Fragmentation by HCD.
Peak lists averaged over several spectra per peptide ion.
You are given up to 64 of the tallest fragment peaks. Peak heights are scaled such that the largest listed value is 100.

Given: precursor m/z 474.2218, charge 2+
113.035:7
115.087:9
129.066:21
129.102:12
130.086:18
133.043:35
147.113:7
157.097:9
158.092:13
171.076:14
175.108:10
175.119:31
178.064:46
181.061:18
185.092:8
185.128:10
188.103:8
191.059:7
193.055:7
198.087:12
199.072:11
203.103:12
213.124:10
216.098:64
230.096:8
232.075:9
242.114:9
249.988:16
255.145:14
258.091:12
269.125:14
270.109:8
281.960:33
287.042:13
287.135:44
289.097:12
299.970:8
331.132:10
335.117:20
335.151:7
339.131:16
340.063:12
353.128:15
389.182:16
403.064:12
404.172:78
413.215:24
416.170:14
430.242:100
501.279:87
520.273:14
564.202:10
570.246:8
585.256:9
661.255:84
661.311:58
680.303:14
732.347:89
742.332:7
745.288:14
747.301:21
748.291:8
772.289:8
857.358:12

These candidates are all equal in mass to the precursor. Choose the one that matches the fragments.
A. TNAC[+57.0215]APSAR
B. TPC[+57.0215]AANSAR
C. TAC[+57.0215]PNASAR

Pick A, TNAC[+57.0215]APSAR.

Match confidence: secure
Fragment annotation:
Imm-C(cam)	133.043
int(PS-CO)	157.097
y1-NH3	158.092
y1	175.119
int(PS)	185.092
a2	188.103
b2-H2O	198.087
b2-NH3	199.072
b2	216.098
int(AC[+57.0215])	232.075
b3-H2O	269.125
b3-NH3	270.109
b3	287.135
y4-NH3	413.215
y4	430.242
y5	501.279
y6	661.311
y7	732.347